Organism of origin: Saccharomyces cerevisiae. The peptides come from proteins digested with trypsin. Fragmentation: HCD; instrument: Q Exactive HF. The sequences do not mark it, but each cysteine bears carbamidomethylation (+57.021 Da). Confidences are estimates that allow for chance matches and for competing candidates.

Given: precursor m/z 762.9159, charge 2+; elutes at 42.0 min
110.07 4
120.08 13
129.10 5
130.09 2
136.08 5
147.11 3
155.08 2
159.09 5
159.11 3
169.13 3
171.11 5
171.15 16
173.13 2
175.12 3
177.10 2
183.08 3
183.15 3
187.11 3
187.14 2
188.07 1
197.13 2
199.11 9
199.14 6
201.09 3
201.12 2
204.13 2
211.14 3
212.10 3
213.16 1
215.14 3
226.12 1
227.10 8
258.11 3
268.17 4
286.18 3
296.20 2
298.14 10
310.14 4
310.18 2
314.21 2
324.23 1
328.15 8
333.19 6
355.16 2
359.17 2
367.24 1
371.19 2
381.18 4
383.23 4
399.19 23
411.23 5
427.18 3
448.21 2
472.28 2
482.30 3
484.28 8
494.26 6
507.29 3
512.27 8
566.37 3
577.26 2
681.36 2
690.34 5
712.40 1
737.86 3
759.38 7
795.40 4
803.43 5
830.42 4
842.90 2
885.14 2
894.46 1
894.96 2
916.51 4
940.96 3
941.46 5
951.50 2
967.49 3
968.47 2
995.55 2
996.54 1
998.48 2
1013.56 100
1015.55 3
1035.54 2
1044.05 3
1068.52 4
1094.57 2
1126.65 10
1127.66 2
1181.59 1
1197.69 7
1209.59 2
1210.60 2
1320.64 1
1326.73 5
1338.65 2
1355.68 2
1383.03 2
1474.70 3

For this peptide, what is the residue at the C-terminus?
Arginine, symbol R.

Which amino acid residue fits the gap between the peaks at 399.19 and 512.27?
Here the gap is 113.08, a match for leucine or isoleucine (L/I) with its residue mass of 113.08.

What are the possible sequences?
TPEALPILLEDASR
Reliability: firm

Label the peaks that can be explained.
1013.56 [y9], 399.19 [b4], 1126.65 [y10], 298.14 [internal PEA], 199.11 [b2], 484.28 [a5], 328.15 [b3], 512.27 [b5], 227.10 [internal PE], 1197.69 [y11], 494.26 [b5-18], 333.19 [y3], 803.43 [y7], 1326.73 [y12], 690.34 [y6], 171.11 [a2], 411.23 [internal PEAL], 381.18 [b4-18], 916.51 [y8], 310.14 [b3-18], 211.14 [internal LP], 201.09 [internal EA], 183.08 [internal EA-18], 507.29 [y9^2], 183.15 [internal LP-28], 175.12 [y1], 577.26 [y5], 448.21 [y4], 371.19 [a4], 995.55 [y9-18], 996.54 [y9-17], 324.23 [internal LPI], 712.40 [y13^2]

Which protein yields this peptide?
Aspartate--tRNA ligase, cytoplasmic (DPS1, P04802), residues 200 to 213.

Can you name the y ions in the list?
y1, y3, y4, y5, y6, y7, y8, y9, y10, y11, y12 and y13.

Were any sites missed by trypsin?
No missed cleavages.